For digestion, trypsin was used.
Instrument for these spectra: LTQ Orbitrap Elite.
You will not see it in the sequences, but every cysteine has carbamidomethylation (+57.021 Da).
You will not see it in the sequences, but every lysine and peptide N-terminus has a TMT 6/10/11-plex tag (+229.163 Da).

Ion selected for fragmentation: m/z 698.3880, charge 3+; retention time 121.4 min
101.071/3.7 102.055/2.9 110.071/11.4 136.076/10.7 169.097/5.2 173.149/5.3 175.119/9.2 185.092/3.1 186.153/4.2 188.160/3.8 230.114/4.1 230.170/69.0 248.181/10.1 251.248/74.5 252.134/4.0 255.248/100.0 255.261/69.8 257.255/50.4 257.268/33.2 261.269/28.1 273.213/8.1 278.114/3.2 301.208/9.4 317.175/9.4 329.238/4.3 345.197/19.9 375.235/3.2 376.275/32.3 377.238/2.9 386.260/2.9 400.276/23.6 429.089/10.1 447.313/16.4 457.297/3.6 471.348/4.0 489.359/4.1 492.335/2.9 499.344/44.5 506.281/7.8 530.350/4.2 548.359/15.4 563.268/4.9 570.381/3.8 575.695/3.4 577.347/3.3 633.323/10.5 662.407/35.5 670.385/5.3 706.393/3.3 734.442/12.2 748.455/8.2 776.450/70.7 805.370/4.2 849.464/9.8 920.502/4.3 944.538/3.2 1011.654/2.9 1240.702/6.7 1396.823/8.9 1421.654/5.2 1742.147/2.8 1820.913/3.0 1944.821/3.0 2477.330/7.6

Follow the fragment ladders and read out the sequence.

Given a precursor m/z of 698.3880 and a charge of 3+, the neutral mass equals 2092.142 Da.

y ladder as read from the C-terminus, with water plus a proton (19.018) as the base:
y1 376.275: +357.257 = K(+229.16)
y2 447.313: +71.038 = A
y3 548.359: +101.046 = T
y4 734.442: +186.083 = W
y5 849.464: +115.022 = D
y6 920.502: +71.038 = A
MH+ minus the last y ion: 1172.65 = a gap, left open

Beginning at a proton (1.007), read the b ions from the N-terminus:
b1 301.208: +300.201 = A with the terminal +229.16
b2 400.276: +99.068 = V
b3 499.344: +99.068 = V
b4 662.407: +163.063 = Y
b5 776.450: +114.043 = N
b7 944.538: +168.088 = a gap (could be A + P, in either order)

Given the precursor mass, the b ion at 944.538 and the y ion at 920.502 break bonds that are 229.12 apart: a gap (could be Q + T, in either order)

Result: AVVYN<gap 168.088><gap 229.12>ADWTAK, incomplete where a mass is shown.

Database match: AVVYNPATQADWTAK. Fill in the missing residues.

PA accounts for the 168.088 gap (calc. 168.090).
TQ accounts for the 229.12 gap (calc. 229.106).
Peptide mass: 2092.136 Da (calculated).

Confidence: very high, 99%
Labelled peaks: 101.071 is imm Q, 136.076 is imm Y, 230.170 is cleaved tag, 273.213 is a1, 301.208 is b1, 376.275 is y1, 400.276 is b2, 447.313 is y2, 471.348 is a3, 499.344 is b3, 530.350 is y3-H2O, 548.359 is y3, 662.407 is b4, 734.442 is y4, 748.455 is a5, 776.450 is b5, 849.464 is y5, 920.502 is y6, 944.538 is b7